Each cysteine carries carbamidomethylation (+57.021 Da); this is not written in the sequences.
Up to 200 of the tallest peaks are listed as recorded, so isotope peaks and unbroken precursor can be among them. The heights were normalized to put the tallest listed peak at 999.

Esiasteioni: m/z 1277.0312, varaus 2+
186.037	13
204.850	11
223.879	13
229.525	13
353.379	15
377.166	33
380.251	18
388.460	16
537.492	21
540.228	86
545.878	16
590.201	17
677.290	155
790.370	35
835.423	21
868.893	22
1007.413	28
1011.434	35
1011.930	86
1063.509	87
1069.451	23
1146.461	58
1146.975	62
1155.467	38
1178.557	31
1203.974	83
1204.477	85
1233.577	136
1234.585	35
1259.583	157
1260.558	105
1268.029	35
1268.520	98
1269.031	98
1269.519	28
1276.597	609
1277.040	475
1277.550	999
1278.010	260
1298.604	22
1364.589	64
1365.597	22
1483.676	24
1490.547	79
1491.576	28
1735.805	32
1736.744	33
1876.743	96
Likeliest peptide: DEATDGGGDNKEGEDSSVIHYDDK
Match confidence: fairly confident, 90%
Also possible: none in contention
Formula: C102H153N29O48 | Calculated monoisotopic mass: 2552.0423 Da | Precursor error: +2.2 ppm | Bond coverage: 9 of 23 | From protein: Chromodomain-helicase-DNA-binding protein 4 (CHD4, Q14839) | Position in protein: 1229-1252 | Order taken from the database: D1-D5, G6-E12, G13-D15, S16-V18
Peak labels:
377.166,y3
540.228,y4
677.290,y5
790.370,y6
1063.509,y9
1364.589,y12
1011.434,y19++
1490.547,b15
1007.413,b20++
1146.461,b22++
1203.974,b23++
1268.029,precursor-H2O++
1268.520,precursor-NH3++
1204.477,b23++ isotope
1269.031,precursor-NH3++ isotope
1365.597,y12 isotope

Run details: Taxonomy: Homo sapiens. Conditions of this sample: strain: U2OS; treatment: hydroxyurea; time: 24 h; extract: His10-SUMO-2 conjugate purification (denaturing). Protease for the digest: trypsin. Fragmentation type: HCD.